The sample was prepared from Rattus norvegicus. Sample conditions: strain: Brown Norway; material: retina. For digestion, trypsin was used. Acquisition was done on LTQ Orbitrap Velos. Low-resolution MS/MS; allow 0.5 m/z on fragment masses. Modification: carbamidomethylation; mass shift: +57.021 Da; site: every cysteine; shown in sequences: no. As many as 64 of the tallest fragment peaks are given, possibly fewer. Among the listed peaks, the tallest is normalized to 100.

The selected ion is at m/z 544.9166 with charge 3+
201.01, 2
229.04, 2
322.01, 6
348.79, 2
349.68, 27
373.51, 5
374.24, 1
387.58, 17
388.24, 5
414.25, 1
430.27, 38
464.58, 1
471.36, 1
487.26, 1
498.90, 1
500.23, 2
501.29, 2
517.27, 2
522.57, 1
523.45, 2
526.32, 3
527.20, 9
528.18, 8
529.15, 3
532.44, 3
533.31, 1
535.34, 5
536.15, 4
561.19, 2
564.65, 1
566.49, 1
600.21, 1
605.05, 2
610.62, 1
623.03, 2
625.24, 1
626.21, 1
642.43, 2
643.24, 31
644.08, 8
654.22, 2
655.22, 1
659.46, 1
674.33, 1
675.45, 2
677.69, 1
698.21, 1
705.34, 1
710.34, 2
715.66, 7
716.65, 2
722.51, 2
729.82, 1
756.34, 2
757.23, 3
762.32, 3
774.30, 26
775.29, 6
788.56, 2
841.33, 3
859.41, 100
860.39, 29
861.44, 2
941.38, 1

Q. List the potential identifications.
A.
1. MAQTNPMPGSMGPWK: 0.99

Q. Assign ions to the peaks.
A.
ion	m/z
y8	859.41
y3	430.27
b6	643.24
y8 M+1	860.39
b7	774.30
b7 2+	387.58
b6 M+1	644.08
b7 M+1	775.29
y10-H2O 2+	535.34
b7-NH3	757.23
y7	762.32

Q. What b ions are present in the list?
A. b6 and b7.

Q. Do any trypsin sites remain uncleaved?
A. Missed cleavages: none.

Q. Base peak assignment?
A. You are looking at y8 at m/z 859.41, which corresponds to the last 8 residues (PGSMGPWK), charge 1+.

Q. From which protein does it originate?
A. Beta-crystallin A3 (Cryba1, P14881), residues 18 to 32.